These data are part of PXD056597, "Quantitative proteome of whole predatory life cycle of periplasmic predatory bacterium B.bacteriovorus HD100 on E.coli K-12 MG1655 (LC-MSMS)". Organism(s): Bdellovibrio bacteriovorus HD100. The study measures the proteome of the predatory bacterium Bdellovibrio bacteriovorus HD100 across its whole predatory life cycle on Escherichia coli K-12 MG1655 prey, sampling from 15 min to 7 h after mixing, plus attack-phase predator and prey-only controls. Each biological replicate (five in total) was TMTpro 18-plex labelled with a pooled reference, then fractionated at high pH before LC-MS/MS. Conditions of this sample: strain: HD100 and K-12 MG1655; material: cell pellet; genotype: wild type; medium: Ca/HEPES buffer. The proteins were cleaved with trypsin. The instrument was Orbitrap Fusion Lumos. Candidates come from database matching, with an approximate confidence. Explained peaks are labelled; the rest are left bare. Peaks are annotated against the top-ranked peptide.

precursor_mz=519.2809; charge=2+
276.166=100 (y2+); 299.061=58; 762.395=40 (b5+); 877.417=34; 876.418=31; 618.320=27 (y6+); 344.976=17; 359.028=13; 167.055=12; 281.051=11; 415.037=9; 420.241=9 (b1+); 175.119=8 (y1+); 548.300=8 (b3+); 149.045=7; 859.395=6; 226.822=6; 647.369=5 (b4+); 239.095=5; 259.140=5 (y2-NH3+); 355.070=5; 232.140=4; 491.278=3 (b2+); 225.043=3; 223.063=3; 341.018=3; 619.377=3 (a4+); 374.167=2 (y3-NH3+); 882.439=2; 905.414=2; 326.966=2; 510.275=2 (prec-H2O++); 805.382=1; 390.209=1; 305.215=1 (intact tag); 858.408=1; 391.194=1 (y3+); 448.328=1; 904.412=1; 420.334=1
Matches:
1. [TMTpro]-DAGVDTR, probability 0.99
Modifications: a TMTpro tag on the N-terminus
Formula: C36[13C]7H73N11[15N]2O16
Explained intensity: 47%
Bonds covered: 6 of 6
From protein: Putative secreted protein (Bd0993, Q6MP71)
Residues: 62-68
Observed mass: 1036.547 Da
Order not shown by the fragments: none